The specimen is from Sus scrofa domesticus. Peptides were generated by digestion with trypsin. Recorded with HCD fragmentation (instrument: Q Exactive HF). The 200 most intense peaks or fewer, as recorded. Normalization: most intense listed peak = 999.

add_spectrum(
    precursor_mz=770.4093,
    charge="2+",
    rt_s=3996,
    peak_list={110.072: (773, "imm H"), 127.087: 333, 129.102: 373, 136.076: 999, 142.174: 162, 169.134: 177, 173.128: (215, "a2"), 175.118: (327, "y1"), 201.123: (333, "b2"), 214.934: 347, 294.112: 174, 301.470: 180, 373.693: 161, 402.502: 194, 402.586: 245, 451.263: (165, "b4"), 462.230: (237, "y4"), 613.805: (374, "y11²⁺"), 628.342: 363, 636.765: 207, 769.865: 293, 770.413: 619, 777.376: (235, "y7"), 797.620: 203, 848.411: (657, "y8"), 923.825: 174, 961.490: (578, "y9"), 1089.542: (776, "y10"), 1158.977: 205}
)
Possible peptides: {"TVLHQIALSDESAR": 0.99}
Formula: C65H110N20O23; Mass error: -0.8 ppm; Share of listed intensity explained: 46%; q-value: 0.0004